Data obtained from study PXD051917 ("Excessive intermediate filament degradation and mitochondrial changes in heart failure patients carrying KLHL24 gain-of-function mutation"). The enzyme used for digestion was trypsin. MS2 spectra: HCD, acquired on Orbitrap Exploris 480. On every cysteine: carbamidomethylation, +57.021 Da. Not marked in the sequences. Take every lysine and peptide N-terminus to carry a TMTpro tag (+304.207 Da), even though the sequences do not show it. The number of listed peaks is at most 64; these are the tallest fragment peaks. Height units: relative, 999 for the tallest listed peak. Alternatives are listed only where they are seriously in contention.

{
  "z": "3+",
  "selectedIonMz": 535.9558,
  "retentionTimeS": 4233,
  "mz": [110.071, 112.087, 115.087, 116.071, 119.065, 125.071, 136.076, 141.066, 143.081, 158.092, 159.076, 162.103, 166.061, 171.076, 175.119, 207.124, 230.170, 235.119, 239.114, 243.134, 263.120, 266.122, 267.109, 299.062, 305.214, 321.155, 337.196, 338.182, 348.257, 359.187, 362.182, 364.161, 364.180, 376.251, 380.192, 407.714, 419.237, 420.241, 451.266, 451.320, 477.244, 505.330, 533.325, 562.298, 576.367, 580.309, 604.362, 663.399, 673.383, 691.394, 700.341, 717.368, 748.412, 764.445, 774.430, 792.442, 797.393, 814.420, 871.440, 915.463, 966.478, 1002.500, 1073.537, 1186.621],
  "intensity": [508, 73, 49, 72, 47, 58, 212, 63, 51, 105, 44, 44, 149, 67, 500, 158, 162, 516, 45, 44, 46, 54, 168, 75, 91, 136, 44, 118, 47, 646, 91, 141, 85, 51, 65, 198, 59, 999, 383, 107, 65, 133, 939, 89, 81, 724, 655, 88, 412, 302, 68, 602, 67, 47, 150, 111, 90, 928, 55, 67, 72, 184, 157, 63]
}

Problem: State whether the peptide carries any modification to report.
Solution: The answer is no.

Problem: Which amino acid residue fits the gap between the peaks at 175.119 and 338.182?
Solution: gap=163.063; residue=tyrosine (Y); residue mass=163.063

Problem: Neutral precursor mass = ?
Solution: 1604.846 Da; that is (m/z − 1.00728) times 3.

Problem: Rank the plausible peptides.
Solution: DIASTPHELYR 99%

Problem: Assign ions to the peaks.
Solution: 110.071 [H immonium]; 112.087 [R-17 immonium]; 136.076 [Y immonium]; 141.066 [internal-AS-18]; 158.092 [y1-17]; 159.076 [internal-AS]; 175.119 [y1]; 207.124 [internal-PH-28]; 235.119 [internal-PH]; 239.114 [internal-HE-28]; 243.134 [internal-EL]; 267.109 [internal-HE]; 305.214 [tag ion]; 321.155 [y2-17]; 338.182 [y2]; 359.187 [y5^2+]; 362.182 [internal-HEL-18]; 364.161 [internal-PHE]; 380.192 [internal-HEL]; 407.714 [y6^2+]; 420.241 [b1]; 451.266 [y3]; 477.244 [internal-PHEL]; 505.330 [a2]; 533.325 [b2]; 562.298 [y4-18]; 576.367 [a3]; 580.309 [y4]; 604.362 [b3]; 663.399 [a4]; 673.383 [b4-18]; 691.394 [b4]; 700.341 [y5-17]; 717.368 [y5]; 764.445 [a5]; 774.430 [b5-18]; 792.442 [b5]; 797.393 [y6-17]; 814.420 [y6]; 915.463 [y7]; 1002.500 [y8]; 1073.537 [y9]; 1186.621 [y10]

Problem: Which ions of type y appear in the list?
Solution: y1, y2, y3, y4, y5, y6, y7, y8, y9 and y10.